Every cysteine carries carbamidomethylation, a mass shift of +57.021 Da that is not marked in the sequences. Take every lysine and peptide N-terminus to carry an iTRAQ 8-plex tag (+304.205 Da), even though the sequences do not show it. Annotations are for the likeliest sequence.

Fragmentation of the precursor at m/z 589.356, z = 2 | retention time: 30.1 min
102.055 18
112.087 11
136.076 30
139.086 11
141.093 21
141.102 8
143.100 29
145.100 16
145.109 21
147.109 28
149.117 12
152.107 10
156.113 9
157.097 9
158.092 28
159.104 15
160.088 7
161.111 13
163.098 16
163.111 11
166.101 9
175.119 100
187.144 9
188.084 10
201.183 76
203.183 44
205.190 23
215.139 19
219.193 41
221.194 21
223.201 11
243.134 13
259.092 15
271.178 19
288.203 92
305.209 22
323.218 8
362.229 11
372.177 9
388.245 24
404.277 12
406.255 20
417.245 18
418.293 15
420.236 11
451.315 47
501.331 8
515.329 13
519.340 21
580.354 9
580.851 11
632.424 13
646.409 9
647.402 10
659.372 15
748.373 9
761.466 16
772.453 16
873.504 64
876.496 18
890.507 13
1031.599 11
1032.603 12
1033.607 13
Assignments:
* 102.055 = immonium E
* 112.087 = immonium R-NH3
* 158.092 = y1-NH3
* 175.119 = y1
* 271.178 = y2-NH3
* 288.203 = y2
* 305.209 = tag ion
* 372.177 = internal LEE
* 406.255 = b1
* 417.245 = y3
* 501.331 = b2-H2O
* 519.340 = b2
* 580.354 = parent-H2O 2+
* 580.851 = parent-NH3 2+
* 632.424 = b3
* 659.372 = y5
* 761.466 = b4
* 772.453 = y6
* 890.507 = b5
Peptide call: TILEELR (confidence 0.99)
Modified residues: only the fixed ones
Bond coverage: 6 of 6
Source protein: ABC-transporter ATP-binding protein (MAE_53610, B0JYE5)
Precursor neutral mass: 1176.697 Da

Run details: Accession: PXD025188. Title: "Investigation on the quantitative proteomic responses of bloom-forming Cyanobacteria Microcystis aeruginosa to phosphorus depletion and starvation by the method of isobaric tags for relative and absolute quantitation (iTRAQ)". In terms of species, the sample is from Microcystis aeruginosa. Conditions of this sample: strain: FACHB-905; material: cells; medium: BG-11 with varied phosphorus; time: 7 days; mixed conditions: phosphorus 5.4 mg/L (2 replicates), 0.054 mg/L (3 replicates), 0 mg/L (3 replicates); fraction: SCX fraction 5. enzyme=trypsin. Precursors were fragmented using HCD; instrument: Q Exactive HF.